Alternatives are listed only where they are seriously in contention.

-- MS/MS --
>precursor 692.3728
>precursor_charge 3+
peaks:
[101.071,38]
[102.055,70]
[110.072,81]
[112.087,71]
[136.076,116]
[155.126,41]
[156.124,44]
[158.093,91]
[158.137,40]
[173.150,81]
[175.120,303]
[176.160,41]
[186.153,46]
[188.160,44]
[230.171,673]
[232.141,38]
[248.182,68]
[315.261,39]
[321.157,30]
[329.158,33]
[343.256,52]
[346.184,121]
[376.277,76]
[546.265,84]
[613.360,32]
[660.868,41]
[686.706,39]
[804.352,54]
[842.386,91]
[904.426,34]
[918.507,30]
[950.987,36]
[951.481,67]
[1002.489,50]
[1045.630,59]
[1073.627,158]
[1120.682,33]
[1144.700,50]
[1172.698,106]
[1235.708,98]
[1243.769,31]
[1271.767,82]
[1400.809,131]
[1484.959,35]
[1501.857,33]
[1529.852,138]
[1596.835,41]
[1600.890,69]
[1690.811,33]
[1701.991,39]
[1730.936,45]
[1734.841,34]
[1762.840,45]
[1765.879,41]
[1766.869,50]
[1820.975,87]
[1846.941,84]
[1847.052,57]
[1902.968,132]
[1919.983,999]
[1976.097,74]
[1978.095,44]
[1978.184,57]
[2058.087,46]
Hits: {"[TMT6plex]-EK[Succinyl]K[TMT6plex]EVVEEAENGR": "90%"}
Mass error: +0.8 ppm
Intensity explained: 43%
Organism: Homo sapiens
Residues the ladder does not order: E1-E4
Marked peaks: imm(E) = 102.055; imm(R-NH3) = 112.087; y1-NH3 = 158.093; y1 = 175.120; cleaved tag = 230.171; y2 = 232.141; y3-NH3 = 329.158; y3 = 346.184; y5 = 546.265; prec-NH3^3 = 686.706; y7 = 804.352; y9 = 1002.489; a4 = 1045.630; b4 = 1073.627; a5 = 1144.700; b5 = 1172.698; a6 = 1243.769; b6 = 1271.767; b7 = 1400.809; a8 = 1501.857; b8 = 1529.852; b9 = 1600.890

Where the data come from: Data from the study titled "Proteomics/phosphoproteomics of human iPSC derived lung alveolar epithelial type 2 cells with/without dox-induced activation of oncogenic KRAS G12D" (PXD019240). Species sampled: Homo sapiens. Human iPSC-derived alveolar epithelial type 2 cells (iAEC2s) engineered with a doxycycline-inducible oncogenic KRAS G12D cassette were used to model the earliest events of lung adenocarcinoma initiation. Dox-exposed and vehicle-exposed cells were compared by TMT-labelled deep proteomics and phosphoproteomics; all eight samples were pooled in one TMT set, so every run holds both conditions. Recorded for this sample: strain: iPSC line with NKX2-1 GFP and SFTPC tdTomato reporters; material: iPSC-derived alveolar epithelial type 2 cells; genotype: doxycycline-inducible KRAS G12D in AAVS1; extract: whole proteome; tmt mix: doxycycline vs vehicle. The digest was prepared with trypsin. Acquisition was done on Q Exactive HF-X. Where isotope peaks gave a fragment's charge, it was converted to its singly charged m/z.